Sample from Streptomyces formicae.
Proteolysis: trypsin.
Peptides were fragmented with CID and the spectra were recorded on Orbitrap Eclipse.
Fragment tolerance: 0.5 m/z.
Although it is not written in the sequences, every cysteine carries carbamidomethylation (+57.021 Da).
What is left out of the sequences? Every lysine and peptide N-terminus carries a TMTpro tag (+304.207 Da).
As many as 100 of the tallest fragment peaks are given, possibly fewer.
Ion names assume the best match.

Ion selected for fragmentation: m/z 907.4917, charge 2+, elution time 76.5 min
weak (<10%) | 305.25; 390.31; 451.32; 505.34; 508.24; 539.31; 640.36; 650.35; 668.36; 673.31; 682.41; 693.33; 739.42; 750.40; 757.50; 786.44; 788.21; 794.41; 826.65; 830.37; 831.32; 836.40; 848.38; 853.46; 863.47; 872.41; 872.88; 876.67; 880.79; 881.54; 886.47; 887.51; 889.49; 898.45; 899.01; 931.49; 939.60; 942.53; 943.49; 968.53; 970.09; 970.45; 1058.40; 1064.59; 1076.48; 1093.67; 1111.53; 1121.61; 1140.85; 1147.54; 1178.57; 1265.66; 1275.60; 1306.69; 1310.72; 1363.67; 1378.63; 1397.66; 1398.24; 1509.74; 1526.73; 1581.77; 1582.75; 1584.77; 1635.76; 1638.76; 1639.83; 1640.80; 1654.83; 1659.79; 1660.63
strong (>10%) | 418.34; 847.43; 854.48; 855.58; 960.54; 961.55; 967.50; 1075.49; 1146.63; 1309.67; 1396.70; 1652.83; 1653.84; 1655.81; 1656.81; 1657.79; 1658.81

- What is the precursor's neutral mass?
  That works out to 1812.969 Da: (m/z − 1.00728) × 2.

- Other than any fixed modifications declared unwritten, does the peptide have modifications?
  No, there is none to report.

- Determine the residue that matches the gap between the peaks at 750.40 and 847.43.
  The spacing of 97.03 matches proline (P), whose residue mass is 97.05.

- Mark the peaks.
  390.31 a1
418.34 b1
451.32 y3
505.34 b2
650.35 b3-H2O
668.36 b3
693.33 y6
739.42 b4
750.40 y7
830.37 y8-NH3
831.32 y8-NH3 M+1
847.43 y8
848.38 y8 M+1
854.48 b5
855.58 b5 M+1
898.45 parent-H2O++
960.54 y9
961.55 y9 M+1
967.50 b6
968.53 b6 M+1
1064.59 b7
1075.49 y10
1076.48 y10 M+1
1121.61 b8
1146.63 y11
1147.54 y11 M+1
1306.69 b10
1309.67 y12
1310.72 y12 M+1
1378.63 y13-H2O
1396.70 y13
1397.66 y13 M+1
1509.74 b12-NH3
1639.83 b13
1640.80 b13 M+1

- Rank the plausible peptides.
  ISYADLPGGQGYLR [99%]